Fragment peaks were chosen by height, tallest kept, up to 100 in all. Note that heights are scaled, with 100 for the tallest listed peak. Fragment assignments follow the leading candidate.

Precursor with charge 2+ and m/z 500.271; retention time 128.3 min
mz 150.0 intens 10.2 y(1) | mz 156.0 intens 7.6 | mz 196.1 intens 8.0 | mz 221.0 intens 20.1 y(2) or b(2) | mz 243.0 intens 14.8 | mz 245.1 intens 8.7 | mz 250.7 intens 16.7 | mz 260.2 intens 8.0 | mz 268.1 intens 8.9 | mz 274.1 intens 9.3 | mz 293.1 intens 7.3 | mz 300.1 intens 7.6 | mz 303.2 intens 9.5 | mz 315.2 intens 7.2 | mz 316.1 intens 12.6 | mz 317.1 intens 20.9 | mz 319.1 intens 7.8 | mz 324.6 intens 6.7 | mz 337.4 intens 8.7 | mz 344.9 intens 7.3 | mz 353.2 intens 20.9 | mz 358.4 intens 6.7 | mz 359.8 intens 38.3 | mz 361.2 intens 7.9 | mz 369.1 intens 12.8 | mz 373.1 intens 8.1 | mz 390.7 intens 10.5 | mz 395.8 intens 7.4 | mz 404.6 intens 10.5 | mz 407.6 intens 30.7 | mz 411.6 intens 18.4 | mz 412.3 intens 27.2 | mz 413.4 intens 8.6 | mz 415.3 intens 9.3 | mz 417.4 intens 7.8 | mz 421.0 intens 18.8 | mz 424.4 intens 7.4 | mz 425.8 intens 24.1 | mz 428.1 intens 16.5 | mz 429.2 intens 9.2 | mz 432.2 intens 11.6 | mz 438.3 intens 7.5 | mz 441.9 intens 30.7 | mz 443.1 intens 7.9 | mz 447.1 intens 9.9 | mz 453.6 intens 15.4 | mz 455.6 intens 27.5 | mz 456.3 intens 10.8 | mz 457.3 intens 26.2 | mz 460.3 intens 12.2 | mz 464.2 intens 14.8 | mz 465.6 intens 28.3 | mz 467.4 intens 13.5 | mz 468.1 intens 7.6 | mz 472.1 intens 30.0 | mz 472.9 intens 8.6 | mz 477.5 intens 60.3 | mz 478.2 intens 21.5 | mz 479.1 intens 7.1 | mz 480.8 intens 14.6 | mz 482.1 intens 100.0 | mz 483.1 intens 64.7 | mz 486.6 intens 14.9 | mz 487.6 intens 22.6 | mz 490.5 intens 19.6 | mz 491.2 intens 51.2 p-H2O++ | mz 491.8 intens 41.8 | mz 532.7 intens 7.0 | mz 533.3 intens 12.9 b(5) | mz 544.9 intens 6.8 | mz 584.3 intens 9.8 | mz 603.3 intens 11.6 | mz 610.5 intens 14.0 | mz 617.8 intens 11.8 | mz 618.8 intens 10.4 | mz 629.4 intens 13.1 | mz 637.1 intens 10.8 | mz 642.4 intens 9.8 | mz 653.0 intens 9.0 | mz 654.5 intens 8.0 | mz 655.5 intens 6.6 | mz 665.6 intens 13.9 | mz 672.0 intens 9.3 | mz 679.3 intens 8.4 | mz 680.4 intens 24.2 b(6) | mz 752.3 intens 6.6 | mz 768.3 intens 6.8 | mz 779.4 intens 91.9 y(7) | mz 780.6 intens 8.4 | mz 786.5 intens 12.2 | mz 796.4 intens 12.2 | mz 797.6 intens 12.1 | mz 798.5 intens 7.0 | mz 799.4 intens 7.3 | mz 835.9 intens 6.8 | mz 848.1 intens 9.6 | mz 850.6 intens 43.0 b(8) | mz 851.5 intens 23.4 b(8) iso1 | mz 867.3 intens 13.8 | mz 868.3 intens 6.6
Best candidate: YGKIAFVAM (0.85); or another sequence or form (0.15)
Mods: none
Chemical formula: C48H74N10O11S
Calculated mass: 998.5259 Da
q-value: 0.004
Order taken from the database: Y1-G2, K3-A5, V7-A8

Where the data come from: Recorded for this sample: organism: Bacillus subtilis; strain: 168 trp+; material: cells; extract: Arg-C digest; method: LTQ Orbitrap Elite, CID. Ions fragmented via CID. Fragment m/z values are accurate only to about 0.5.